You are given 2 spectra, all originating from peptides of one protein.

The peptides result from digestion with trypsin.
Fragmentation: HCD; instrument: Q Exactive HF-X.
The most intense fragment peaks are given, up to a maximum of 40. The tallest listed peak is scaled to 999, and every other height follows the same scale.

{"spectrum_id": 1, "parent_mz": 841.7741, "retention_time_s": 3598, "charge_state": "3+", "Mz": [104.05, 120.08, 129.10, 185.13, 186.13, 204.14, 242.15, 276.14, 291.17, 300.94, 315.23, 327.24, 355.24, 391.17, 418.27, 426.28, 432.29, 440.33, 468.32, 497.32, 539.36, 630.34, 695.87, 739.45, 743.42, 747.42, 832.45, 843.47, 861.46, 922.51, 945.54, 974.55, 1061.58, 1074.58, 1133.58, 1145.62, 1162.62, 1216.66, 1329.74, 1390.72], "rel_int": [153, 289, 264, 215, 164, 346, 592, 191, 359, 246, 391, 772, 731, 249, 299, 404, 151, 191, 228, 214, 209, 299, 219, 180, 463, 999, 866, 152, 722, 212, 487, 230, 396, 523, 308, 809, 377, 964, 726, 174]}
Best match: GKEIAMIFQDPMTSLNPTMTIGK (confidence 0.99)
Fragment assignments:
y2: 204.14
y4: 418.27
y7: 747.42
y8: 861.46
y9: 974.55
y10: 1061.58
y11: 1162.62
y13: 1390.72
y13^2+: 695.87
b2: 186.13
b6: 630.34
b7: 743.42
b10: 1133.58
y1-18: 129.10
int. FQD: 391.17
imm. M: 104.05
imm. F: 120.08
Probable second peptide in the scan: LAGILAAELGEDVTLAK (2+, m/z 842.49): b2 185.13, b3 242.15, b4 355.24, y4 432.29, b5 468.32, b6 539.36, b8 739.45, y8 832.45, y9 945.54, y10 1074.58, y11 1145.62, y12 1216.66, y13 1329.74

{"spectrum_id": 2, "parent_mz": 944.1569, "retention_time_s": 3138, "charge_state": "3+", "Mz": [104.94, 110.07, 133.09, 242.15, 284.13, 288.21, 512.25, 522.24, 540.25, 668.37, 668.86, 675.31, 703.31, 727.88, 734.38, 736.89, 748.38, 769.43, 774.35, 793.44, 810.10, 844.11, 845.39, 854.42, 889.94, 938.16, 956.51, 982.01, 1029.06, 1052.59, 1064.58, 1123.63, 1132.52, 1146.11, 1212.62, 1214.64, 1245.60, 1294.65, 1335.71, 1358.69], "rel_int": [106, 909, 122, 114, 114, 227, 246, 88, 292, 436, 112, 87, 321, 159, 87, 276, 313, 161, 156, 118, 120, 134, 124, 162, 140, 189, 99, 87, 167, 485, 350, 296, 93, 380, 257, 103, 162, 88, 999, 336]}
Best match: VSDTHYAATWLLHPDAPSVTPPGEIR (confidence 0.99)
Fragment assignments:
y2: 288.21
y7: 769.43
y10: 1052.59
y11: 1123.63
y13: 1335.71
y14^2+: 736.89
y19^2+: 1029.06
y20^2+: 1064.58
y21^2+: 1146.11
y22^2+: 1214.64
b5: 540.25
b6: 703.31
b7: 774.35
b8: 845.39
b10: 1132.52
b11: 1245.60
b12: 1358.69
b13^2+: 748.38
b15^2+: 854.42
b16^2+: 889.94
y14-18^2+: 727.88
b3-18: 284.13
b5-18: 522.24
a5: 512.25
p-18^3+: 938.16
imm. H: 110.07

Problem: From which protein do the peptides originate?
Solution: ABC transporter ATP-binding protein (RAK27_07305, A0AAW9JT72, Carnobacterium maltaromaticum).

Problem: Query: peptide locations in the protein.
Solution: GKEIAMIFQDPMTSLNPTMTIGK (89-111), VSDTHYAATWLLHPDAPSVTPPGEIR (308-333).

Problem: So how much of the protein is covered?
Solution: Sequence coverage is 13% (49 of 369 residues).